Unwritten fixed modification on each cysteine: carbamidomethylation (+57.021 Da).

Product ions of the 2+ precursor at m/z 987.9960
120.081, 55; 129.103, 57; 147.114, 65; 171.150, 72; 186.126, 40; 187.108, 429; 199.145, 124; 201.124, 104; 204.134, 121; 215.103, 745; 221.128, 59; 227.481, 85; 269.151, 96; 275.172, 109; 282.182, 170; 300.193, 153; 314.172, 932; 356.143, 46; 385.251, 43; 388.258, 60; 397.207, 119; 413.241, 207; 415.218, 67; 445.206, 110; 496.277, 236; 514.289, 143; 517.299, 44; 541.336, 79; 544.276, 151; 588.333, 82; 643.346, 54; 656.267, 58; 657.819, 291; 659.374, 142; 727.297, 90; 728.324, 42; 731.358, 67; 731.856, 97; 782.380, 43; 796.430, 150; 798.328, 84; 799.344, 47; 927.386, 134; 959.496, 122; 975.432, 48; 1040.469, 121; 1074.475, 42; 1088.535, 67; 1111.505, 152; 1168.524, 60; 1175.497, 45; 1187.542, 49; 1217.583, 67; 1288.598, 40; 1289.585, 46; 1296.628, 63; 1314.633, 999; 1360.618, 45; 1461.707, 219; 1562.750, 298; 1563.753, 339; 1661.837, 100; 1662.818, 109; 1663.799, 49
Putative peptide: DVVVTFPEEYHAAELAGK
Reliability: very strong, 99%
Mods: none | Elemental formula: C90H135N21O29 | Calculated mass: 1973.9735 Da | Error: +2.0 ppm | Explained intensity: 78% | Observed mass: 1973.977 Da
Assigned peaks: 1314.633 is y12; 314.172 is b3; 215.103 is b2; 187.108 is a2; 1563.753 is y14 iso1; 1562.750 is y14; 657.819 is y12^2; 496.277 is b5-H2O; 1461.707 is y13; 413.241 is b4; 282.182 is internal-VVT-H2O; 300.193 is internal-VVT; 796.430 is y8; 514.289 is b5; 659.374 is y7; 199.145 is internal-VV; 959.496 is y9; 204.134 is y2; 275.172 is y3; 201.124 is internal-VT; 1661.837 is y15; 731.856 is y13^2 iso1; 588.333 is y6; 171.150 is internal-VV-CO; 1088.535 is y10; 1217.583 is y11; 731.358 is y13^2; 147.114 is y1; 1296.628 is y12-H2O; 388.258 is y4; 656.267 is internal-PEEYH; 129.103 is y1-H2O; 120.081 is imm F; 643.346 is b6-H2O; 356.143 is internal-PEE; 517.299 is y5; 186.126 is y2-H2O

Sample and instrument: Peptides were generated by digestion with trypsin. Instrument and fragmentation method: Q Exactive HF, HCD.